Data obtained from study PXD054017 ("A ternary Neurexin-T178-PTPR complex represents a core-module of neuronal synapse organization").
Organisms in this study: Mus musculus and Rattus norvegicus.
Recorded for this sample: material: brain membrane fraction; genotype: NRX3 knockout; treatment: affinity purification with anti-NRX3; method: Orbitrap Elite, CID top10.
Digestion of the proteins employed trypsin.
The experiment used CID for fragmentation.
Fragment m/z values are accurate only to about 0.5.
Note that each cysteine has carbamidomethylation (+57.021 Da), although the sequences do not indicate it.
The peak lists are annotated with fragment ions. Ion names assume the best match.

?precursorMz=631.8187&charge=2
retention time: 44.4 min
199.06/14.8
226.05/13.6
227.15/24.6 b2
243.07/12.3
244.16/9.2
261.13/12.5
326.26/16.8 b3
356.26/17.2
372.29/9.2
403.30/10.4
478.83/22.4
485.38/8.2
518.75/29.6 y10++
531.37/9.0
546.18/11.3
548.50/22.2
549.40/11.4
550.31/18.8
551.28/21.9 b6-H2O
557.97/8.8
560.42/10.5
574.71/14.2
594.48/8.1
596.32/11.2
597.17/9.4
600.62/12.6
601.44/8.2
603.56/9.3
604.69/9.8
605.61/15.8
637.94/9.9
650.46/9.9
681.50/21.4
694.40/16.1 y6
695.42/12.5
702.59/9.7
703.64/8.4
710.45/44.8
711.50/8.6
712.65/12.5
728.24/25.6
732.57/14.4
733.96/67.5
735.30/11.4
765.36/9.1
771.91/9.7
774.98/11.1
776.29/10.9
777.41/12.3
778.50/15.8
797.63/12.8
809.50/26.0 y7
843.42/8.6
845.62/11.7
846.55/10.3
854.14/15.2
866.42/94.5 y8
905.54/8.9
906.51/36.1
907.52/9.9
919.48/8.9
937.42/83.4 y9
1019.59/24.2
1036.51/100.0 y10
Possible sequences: {"ILVAGDS[+27.9949]MDSVK": 0.20, "ILVAGDSMDS[+27.9949]VK": 0.15, "other": 0.65}
Neutral mass: 1261.623 Da